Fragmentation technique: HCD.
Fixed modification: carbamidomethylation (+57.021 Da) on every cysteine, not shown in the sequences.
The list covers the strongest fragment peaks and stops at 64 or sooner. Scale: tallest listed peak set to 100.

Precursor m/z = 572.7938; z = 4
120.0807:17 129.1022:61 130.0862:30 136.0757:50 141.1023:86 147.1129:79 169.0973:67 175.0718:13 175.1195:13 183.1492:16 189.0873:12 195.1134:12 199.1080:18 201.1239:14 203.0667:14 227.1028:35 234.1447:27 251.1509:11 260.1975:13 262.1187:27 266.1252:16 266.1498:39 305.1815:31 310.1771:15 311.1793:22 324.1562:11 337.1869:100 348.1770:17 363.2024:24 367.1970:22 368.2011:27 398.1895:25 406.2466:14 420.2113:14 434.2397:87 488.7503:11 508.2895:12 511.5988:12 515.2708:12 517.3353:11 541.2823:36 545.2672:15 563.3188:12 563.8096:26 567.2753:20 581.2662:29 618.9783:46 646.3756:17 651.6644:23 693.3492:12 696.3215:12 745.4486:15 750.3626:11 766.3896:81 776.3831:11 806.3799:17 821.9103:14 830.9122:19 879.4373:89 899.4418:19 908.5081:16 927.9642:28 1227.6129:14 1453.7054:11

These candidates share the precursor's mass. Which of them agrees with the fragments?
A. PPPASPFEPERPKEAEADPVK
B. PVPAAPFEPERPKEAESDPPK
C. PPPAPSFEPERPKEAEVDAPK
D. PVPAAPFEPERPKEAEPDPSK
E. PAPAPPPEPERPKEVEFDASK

Select E (PAPAPPPEPERPKEVEFDASK). Count the b and y ions that match: 3 for A, 1 for B, 3 for C, 2 for D and 15 for E.

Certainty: 99%
Interpreted peaks: 120.0807 (imm F), 129.1022 (y1-H2O), 130.0862 (y1-NH3), 141.1023 (a2), 147.1129 (y1), 169.0973 (b2), 195.1134 (int(PP)), 199.1080 (int(PE-CO)), 227.1028 (int(PE)), 234.1447 (y2), 266.1498 (b3), 305.1815 (y3), 324.1562 (int(PPE)), 337.1869 (b4), 363.2024 (int(PAPP)), 406.2466 (a5), 420.2113 (y4), 434.2397 (b5), 567.2753 (y5), 618.9783 (y16+++), 696.3215 (y6), 766.3896 (y13++), 821.9103 (y14-H2O++), 830.9122 (y14++), 879.4373 (y15++), 927.9642 (y16++)